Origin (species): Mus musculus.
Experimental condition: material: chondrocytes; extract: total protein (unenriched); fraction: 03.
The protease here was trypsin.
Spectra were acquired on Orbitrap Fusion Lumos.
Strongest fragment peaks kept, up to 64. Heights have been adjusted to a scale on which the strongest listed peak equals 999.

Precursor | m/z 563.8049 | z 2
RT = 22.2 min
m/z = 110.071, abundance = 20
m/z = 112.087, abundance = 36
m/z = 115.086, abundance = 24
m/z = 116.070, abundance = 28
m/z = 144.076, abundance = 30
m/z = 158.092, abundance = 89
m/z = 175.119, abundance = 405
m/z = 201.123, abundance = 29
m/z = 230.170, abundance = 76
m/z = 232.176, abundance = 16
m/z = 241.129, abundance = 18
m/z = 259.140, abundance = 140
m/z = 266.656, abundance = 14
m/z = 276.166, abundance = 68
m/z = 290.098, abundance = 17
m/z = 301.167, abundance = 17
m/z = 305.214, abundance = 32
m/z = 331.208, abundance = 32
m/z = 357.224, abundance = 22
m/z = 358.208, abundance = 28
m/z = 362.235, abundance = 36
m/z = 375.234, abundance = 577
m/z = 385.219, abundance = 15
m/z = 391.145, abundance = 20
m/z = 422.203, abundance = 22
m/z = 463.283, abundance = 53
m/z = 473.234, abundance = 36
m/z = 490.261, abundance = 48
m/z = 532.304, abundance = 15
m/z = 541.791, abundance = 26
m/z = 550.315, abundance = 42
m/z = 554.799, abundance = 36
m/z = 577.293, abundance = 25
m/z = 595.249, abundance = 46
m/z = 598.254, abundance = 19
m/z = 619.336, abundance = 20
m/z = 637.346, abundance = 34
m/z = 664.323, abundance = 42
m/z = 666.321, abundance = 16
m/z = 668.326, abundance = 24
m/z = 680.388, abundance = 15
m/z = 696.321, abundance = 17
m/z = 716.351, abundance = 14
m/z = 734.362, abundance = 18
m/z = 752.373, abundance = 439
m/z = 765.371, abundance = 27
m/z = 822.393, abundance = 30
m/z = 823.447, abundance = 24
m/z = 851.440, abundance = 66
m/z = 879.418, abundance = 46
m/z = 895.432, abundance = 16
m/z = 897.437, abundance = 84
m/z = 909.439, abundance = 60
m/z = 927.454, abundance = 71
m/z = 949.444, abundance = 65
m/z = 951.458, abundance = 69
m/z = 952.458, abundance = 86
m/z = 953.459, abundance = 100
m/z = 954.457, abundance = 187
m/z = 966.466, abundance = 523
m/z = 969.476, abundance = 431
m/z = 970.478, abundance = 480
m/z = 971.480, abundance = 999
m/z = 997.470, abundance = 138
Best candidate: (+304.21)-GTSSDVTR, confident
Formula: C39[13C]7H80N12[15N]2O18
Mass error: +0.2 ppm
Precursor neutral mass: 1125.595 Da
Peak assignments:
| m/z | ion |
|---|---|
| 375.23 | y3 |
| 752.37 | b5 |
| 175.12 | y1 |
| 259.14 | y2-NH3 |
| 158.09 | y1-NH3 |
| 276.17 | y2 |
| 851.44 | b6 |
| 463.28 | b2 |
| 490.26 | y4 |
| 664.32 | y6 |
| 550.32 | b3 |
| 554.80 | prec-H2O++ |
| 473.23 | y4-NH3 |
| 112.09 | immonium R-NH3 |
| 362.24 | b1 |
| 637.35 | b4 |
| 305.21 | intact tag |
| 358.21 | y3-NH3 |
| 765.37 | y7 |
| 577.29 | y5 |
| 823.45 | a6 |
| 357.22 | y3-H2O |
| 619.34 | b4-H2O |
| 391.15 | internal TSSD |
| 734.36 | b5-H2O |
| 290.10 | internal SSD |
| 532.30 | b3-H2O |